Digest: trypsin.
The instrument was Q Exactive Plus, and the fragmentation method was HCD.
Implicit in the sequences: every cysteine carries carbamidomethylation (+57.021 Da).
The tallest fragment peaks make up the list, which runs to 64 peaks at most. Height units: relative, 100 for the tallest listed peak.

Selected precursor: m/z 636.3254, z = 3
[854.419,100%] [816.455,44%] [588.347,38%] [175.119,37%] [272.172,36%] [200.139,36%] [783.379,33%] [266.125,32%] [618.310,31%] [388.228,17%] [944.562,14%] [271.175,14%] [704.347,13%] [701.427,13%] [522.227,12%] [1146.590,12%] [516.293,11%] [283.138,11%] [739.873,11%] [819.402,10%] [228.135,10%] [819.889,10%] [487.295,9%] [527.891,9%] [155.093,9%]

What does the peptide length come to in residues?
19 residues.

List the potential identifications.
AKAASATCDSKDLTVAAAR
Reliability: confident
Alternatives: none found

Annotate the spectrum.
854.419 y17++, 816.455 y8, 588.347 y6, 175.119 y1, 200.139 b2, 783.379 y15++, 388.228 y4, 944.562 y9, 271.175 b3, 704.347 y13++, 701.427 y7, 516.293 y10++, 739.873 y14++, 487.295 y5

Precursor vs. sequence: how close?
The theoretical m/z is 636.3266, which gives an error of -1.8 ppm.

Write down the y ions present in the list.
y1, y4, y5, y6, y7, y8, y9, y10, y13, y14, y15 and y17.

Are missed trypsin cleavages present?
2, namely after K2 and K11.